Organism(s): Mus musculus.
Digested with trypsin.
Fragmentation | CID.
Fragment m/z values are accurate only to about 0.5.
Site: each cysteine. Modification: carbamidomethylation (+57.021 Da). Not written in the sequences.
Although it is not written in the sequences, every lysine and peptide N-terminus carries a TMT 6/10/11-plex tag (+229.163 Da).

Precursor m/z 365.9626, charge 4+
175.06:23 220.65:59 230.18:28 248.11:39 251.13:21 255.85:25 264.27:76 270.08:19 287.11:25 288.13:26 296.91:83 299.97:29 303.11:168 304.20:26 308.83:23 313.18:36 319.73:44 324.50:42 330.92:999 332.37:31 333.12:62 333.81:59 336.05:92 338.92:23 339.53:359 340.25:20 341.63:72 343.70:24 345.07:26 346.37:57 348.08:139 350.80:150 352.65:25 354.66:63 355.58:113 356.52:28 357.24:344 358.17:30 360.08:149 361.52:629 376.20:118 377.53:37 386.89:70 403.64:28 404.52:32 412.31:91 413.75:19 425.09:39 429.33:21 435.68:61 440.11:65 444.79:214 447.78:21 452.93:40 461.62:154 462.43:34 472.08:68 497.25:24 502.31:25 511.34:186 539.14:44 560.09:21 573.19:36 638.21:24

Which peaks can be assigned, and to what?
[(175.06, "y1"), (296.91, "y7+++"), (303.11, "y2"), (330.92, "y8+++"), (355.58, "b4++"), (361.52, "precursor-H2O++++"), (376.20, "y6++"), (412.31, "b5++"), (440.11, "y3"), (444.79, "y7++"), (461.62, "b6++"), (472.08, "b2"), (511.34, "b7++"), (539.14, "y4"), (573.19, "b3"), (638.21, "y5")]

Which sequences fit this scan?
{"QNTHLVVHQR": "99%"}

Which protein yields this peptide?
Zinc finger protein 329 (Znf329, Q6GQR8), residues 475 to 484; number of other genes with the same peptide: 1.

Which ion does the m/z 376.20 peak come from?
The ion y6++ accounts for m/z 376.20: the last 6 residues (LVVHQR), charge 2+.

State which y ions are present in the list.
y1, y2, y3, y4, y5, y6, y7 and y8.